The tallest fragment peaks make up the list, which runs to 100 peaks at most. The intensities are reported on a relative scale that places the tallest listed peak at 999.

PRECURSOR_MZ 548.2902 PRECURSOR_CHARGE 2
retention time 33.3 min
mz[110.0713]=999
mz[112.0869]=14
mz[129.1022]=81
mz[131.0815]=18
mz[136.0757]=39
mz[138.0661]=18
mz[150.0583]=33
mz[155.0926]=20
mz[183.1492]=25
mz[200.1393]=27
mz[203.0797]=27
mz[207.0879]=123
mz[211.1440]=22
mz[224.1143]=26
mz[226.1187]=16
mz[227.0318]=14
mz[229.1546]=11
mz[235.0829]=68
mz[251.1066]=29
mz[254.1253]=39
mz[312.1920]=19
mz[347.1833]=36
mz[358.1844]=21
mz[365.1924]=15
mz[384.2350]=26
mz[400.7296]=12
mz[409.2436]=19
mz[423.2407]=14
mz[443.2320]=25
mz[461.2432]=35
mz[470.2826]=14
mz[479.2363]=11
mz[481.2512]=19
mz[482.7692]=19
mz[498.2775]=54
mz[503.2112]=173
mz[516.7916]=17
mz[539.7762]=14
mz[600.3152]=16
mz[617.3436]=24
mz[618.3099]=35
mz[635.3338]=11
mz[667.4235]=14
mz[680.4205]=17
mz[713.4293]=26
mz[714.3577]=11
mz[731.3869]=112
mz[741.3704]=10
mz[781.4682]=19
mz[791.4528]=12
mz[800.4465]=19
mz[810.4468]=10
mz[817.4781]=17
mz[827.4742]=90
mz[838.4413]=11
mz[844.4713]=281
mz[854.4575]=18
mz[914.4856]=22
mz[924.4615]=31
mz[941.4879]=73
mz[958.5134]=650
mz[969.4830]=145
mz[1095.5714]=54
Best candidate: HNINRPLTM [almost certain]
Formula: C46H78N16O13S
Calculated monoisotopic mass: 1094.5655 Da
Error: +0.3 ppm
Intensity explained: 70%
Backbone bonds with an ion: 7 of 8
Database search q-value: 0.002
Neutral mass: 1094.566 Da
Peak identities:
imm H: 110.0713
imm R-NH3: 112.0869
y1: 150.0583
internal PL-CO: 183.1492
internal PL: 211.1440
a2: 224.1143
b2-NH3: 235.0829
y2: 251.1066
internal PLT: 312.1920
b3-H2O: 347.1833
b6-NH3++: 358.1844
b3: 365.1924
internal INR: 384.2350
b7++: 423.2407
y4-H2O: 443.2320
y4: 461.2432
b4: 479.2363
internal NINR: 498.2775
precursor-NH3++: 539.7762
y5-NH3: 600.3152
y5: 617.3436
b5-NH3: 618.3099
b5: 635.3338
y6-NH3: 714.3577
y6: 731.3869
y7: 844.4713
y8-NH3: 941.4879
y8: 958.5134
precursor: 1095.5714

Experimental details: Material from Homo sapiens was analysed. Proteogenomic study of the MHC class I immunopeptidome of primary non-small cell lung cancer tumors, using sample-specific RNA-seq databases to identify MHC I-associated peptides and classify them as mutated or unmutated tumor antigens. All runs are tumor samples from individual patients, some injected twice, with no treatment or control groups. Experimental condition: material: lung tumor tissue; clinical group: non-small cell lung carcinoma; extract: MHC class I immunoprecipitation (W6/32), eluted peptides. The peptides were analyzed without enzymatic digestion. The experiment used orbitrap as its mass spectrometer.